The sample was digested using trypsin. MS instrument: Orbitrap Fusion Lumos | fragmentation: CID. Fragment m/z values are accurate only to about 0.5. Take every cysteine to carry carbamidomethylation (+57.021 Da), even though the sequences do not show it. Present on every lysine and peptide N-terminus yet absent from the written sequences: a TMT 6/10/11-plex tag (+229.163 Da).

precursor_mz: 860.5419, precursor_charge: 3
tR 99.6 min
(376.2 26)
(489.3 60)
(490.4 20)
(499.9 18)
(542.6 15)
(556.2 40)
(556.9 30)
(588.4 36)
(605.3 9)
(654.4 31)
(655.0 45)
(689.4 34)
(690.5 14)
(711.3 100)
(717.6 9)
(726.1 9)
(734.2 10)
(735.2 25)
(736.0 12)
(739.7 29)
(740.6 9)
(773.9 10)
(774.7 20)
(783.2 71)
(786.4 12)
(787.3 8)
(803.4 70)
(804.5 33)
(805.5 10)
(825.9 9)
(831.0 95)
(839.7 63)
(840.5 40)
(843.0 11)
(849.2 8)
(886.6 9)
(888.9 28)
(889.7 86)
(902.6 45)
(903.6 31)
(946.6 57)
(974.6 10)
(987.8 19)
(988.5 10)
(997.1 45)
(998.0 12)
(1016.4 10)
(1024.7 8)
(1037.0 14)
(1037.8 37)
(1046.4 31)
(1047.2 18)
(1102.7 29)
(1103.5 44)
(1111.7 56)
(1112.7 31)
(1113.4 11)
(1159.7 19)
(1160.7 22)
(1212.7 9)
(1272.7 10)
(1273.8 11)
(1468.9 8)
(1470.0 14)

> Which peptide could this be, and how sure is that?
EKPAGGIPVLGSLVNTVLK
Match confidence: 99%

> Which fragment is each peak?
y1 = 376.2, y2 = 489.3, y3 = 588.4, y4 = 689.4, y5 = 803.4, y6 = 902.6, y9 = 1159.7, y10 = 1272.7, y12 = 1468.9, y12++ = 735.2, b6++ = 499.9, b7 = 1111.7, b8++ = 605.3, b9++ = 654.4, b10++ = 711.3, b11++ = 739.7, b12++ = 783.2, b13++ = 839.7, b14++ = 888.9, b16++ = 997.1, b17++ = 1046.4, y5-NH3 = 786.4, y12-H2O++ = 726.1, b12-H2O++ = 773.9, b16-H2O++ = 987.8, y8 or b18++ = 1102.7, y2 M+1 = 490.4, y4 M+1 = 690.5, y5 M+1 = 804.5, y6 M+1 = 903.6, b7 M+1 = 1112.7

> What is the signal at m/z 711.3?
What appears at m/z 711.3 is b10++, namely the first 10 residues (EKPAGGIPVL), charge 2+.

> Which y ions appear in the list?
y1, y2, y3, y4, y5, y6, y9, y10 and y12.

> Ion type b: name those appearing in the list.
b6, b7, b8, b9, b10, b11, b12, b13, b14, b16 and b17.